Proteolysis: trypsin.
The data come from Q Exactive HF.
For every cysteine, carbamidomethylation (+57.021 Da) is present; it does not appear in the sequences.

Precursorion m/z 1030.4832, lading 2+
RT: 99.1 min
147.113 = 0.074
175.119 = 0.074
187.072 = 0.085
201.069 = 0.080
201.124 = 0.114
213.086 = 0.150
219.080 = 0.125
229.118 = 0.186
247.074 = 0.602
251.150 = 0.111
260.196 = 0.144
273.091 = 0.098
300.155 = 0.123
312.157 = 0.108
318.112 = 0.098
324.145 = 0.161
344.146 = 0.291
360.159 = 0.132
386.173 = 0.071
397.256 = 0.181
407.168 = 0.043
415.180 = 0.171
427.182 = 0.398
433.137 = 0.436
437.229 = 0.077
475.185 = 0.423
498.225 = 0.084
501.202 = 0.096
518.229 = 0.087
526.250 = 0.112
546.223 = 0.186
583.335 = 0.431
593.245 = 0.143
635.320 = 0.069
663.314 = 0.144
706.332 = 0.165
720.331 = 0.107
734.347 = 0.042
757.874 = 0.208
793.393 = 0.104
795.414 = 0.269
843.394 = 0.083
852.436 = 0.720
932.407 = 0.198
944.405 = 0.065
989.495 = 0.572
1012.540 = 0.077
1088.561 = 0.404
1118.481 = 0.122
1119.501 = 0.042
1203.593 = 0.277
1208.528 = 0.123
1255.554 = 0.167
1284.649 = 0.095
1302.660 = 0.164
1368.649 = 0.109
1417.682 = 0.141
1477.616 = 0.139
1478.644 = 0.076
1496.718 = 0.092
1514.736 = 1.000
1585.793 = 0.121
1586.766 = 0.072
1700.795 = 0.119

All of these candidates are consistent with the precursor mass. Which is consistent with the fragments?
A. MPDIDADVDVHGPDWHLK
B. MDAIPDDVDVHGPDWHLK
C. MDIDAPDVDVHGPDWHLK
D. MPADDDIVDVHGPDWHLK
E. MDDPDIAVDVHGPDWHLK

Candidate C, MDIDAPDVDVHGPDWHLK.

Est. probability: 0.99
Annotated peaks: y(1) +K (147.113) | y(2) +L (260.196) | y(3) +H (397.256) | y(4) +W (583.335) | y(6) +PD (795.414) | y(7) +G (852.436) | y(8) +H (989.495) | y(9) +V (1088.561) | y(10) +D (1203.593) | y(11) +V (1302.660) | y(12) +D (1417.682) | y(13) +P (1514.736) | y(13) 2+ (757.874) | y(14) 2+ +A (793.393) | y(15) +D (1700.795) | b(2) +MD (247.074) | b(3) +I (360.159) | b(4) +D (475.185) | b(5) +A (546.223) | b(11) (1208.528) | b(14) +GPD (1477.616) | y(11)-H2O (1284.649) | y(13)-H2O (1496.718) | a(2) (219.080) | a(5) (518.229) | int. DA (187.072) | int. DI-CO (201.124) | int. PD (213.086) | int. DI (229.118) | int. HL (251.150) | int. IDA (300.155) | int. PDV (312.157) | int. WH (324.145) | int. DID (344.146) | int. HGPD (407.168) | int. DIDA (415.180) | int. PDVD (427.182) | int. WHL (437.229) | int. PDVDV (526.250) | int. PDVDVH (663.314)